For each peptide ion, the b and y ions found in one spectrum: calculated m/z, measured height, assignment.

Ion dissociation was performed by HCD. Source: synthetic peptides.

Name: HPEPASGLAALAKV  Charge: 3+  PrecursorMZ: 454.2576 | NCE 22
118.086 11 y1
215.655 3 y4^2+
235.119 3 b2
246.181 13 y2
251.173 6 y5^2+
266.629 2 b5^2+
286.692 21 y6^2+
310.145 3 b6^2+
317.218 24 y3
338.656 7 b7^2+
343.234 4 y7^2+
364.162 5 b3
395.198 30 b8^2+
415.261 1 y9^2+
430.302 44 y4
430.717 33 b9^2+
461.214 4 b4
466.235 16 b10^2+
501.340 70 y5
522.777 6 b11^2+
532.251 11 b5
558.296 3 b12^2+
572.377 68 y6
619.283 7 b6
676.305 100 b7
685.461 3 y7
742.482 5 y8
789.389 44 b8
829.514 3 y9
860.426 9 b9
931.463 8 b10
1044.547 3 b11
1115.584 7 b12

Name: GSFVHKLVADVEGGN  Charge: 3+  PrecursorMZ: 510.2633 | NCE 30
133.061 100 y1
145.061 4 b2
190.082 23 y2
247.104 9 y3
292.129 8 b3
391.198 4 b4
434.756 4 b8^2+
470.274 9 b9^2+
527.788 47 b10^2+
569.796 6 y11^2+
577.322 38 b11^2+
619.330 2 y12^2+
641.843 11 b12^2+
656.352 6 b6
670.354 8 b13^2+
698.865 8 b14^2+
769.436 6 b7
868.504 8 b8
939.541 6 b9
1054.568 8 b10
1153.636 4 b11

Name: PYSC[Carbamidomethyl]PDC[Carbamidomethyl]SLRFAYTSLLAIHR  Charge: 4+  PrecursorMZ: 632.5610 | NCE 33
156.593 2 y2^2+
175.119 27 y1
213.135 6 y3^2+
248.653 5 y4^2+
261.123 20 b2
305.195 10 y5^2+
312.178 19 y2
348.155 11 b3
361.737 3 y6^2+
425.262 37 y3
496.299 100 y4
508.186 12 b4
609.383 71 y5
618.760 10 b10^2+
646.362 2 y11^2+
674.019 5 y17^3+
692.295 6 b11^2+
720.266 5 b6
722.467 13 y6
724.412 3 y12^2+
727.363 3 y18^3+
727.813 24 b12^2+
809.345 11 b13^2+
809.499 11 y7
824.470 4 y14^2+
859.869 4 b14^2+
903.385 6 b15^2+
904.485 6 y15^2+
910.547 6 y8
961.999 4 y16^2+
1010.525 33 y17^2+
1073.610 2 y9
1134.057 2 y19^2+
1236.514 2 b10
1454.619 2 b12

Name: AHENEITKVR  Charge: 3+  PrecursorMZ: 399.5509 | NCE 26
175.119 13 y1
201.645 3 y3^2+
209.103 36 b2
252.169 14 y4^2+
274.187 18 y2
291.119 4 b5^2+
308.711 10 y5^2+
338.146 7 b3
398.185 4 b7^2+
402.282 31 y3
430.253 8 y7^2+
452.189 10 b4
494.775 32 y8^2+
503.330 100 y4
563.304 12 y9^2+
581.231 63 b5
616.414 12 y5
694.315 7 b6
745.457 5 y6
859.500 1 y7

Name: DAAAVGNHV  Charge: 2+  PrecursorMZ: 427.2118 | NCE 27
187.071 100 b2
255.145 25 y2
258.108 87 b3
263.143 8 y5^2+
298.661 3 y6^2+
329.146 44 b4
334.180 5 y7^2+
369.188 7 y3
426.210 75 y4
428.214 4 b5
525.278 88 y5
596.315 79 y6
667.352 58 y7

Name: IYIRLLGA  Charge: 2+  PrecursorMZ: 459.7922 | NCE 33
147.076 11 y2
260.160 1 y3
273.674 2 b4^2+
277.155 9 b2
529.346 12 y5
546.340 8 b4
642.430 100 y6
659.424 11 b5
772.508 6 b6
805.493 81 y7
829.529 4 b7

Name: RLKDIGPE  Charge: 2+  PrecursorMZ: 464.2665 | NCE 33
148.060 3 y1
245.113 100 y2
257.161 3 b4^2+
270.192 3 b2
302.135 34 y3
342.214 1 b6^2+
390.740 9 b7^2+
398.287 8 b3
415.219 3 y4
513.314 87 b4
626.398 30 b5
658.341 2 y6
683.420 90 b6
771.425 1 y7